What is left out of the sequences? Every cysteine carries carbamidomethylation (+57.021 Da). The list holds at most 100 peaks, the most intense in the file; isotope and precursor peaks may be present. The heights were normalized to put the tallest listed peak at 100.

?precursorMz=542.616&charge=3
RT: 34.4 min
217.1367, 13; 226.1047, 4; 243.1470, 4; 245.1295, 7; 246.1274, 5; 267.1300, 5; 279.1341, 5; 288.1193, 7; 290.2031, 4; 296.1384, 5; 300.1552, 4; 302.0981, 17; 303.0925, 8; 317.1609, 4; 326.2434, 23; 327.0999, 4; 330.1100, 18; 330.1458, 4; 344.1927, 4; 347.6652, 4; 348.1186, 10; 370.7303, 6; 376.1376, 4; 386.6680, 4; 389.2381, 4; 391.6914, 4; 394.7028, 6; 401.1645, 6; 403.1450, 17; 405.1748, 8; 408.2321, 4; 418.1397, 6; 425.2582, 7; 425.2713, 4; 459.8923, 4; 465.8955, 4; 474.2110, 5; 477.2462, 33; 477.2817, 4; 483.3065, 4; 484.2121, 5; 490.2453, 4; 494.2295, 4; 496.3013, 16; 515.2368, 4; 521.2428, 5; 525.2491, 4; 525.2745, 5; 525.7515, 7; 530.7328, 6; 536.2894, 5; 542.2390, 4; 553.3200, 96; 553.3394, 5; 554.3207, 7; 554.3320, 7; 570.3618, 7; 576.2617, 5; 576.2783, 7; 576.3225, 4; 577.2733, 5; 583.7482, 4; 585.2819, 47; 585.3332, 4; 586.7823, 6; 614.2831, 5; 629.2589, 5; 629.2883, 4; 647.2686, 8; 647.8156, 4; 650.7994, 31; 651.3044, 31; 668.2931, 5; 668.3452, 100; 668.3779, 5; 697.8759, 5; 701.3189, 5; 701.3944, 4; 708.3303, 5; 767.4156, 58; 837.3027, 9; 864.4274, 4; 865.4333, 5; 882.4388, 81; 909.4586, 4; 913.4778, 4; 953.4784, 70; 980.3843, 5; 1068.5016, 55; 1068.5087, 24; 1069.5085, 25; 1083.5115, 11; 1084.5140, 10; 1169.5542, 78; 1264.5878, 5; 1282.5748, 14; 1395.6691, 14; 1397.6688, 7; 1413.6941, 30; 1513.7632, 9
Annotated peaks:
425.2582  y3
496.3013  y4
553.3200  y5
668.3452  y6
767.4156  y7
882.4388  y8
953.4784  y9
477.2462  y9^2
1068.5087  y10
1169.5542  y11
585.2819  y11^2
650.7994  y12^2
1413.6941  y13
326.2434  b3
408.2321  y3-17
536.2894  y5-17
864.4274  y8-18
525.7515  y10-18^2
576.2783  y11-18^2
1282.5748  y12-18
1395.6691  y13-18
217.1367  internal LM-28
245.1295  internal LM
288.1193  internal TDA
302.0981  internal DAD
401.1645  internal DADV
403.1450  internal TDAD
554.3207  y5 13C
651.3044  y12^2 13C
1069.5085  y10 13C
Top hit: IVLMTDADVDGAHIR
Assignment confidence: confident, 99%
Alternatives: -
Calculated monoisotopic mass: 1624.8243 Da
Bond coverage: 11 of 14
Precursor neutral mass: 1624.826 Da
Order not shown by the fragments: I1-V2, H13-R15

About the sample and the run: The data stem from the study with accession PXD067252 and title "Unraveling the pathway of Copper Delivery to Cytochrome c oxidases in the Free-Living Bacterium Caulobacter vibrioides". The sample material stems from Caulobacter vibrioides NA1000. Sample details: strain: NA1000; material: whole cells. Enzymatic digestion was performed using trypsin. Measured on timsTOF Pro.